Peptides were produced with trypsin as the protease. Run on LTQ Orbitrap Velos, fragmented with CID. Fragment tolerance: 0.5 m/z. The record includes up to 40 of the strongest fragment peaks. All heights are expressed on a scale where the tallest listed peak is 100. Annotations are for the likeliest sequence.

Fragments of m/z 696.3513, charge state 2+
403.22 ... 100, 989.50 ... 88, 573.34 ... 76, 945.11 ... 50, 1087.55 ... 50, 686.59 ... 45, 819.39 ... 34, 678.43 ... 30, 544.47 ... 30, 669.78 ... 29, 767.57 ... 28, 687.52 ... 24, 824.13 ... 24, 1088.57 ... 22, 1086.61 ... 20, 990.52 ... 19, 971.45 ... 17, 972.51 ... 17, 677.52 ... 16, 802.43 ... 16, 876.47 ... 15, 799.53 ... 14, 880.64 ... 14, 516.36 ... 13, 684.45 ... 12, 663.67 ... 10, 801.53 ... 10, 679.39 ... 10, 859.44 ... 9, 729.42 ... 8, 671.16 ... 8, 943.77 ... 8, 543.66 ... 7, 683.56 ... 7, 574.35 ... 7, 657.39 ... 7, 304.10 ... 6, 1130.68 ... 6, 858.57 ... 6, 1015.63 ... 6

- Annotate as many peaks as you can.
  403.22 is y3, 516.36 is y4, 573.34 is y5, 574.35 is y5 isotope, 686.59 is y6, 799.53 is y7, 802.43 is b7-NH3, 819.39 is b7, 858.57 is b8-H2O, 859.44 is b8-NH3, 876.47 is b8, 971.45 is b9-H2O, 989.50 is b9, 990.52 is b9 isotope, 1015.63 is y9, 1086.61 is b10, 1130.68 is y10

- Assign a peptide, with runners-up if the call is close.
  FNDSELIGIPMR
Confidence: 99%

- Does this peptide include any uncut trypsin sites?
  The peptide contains none.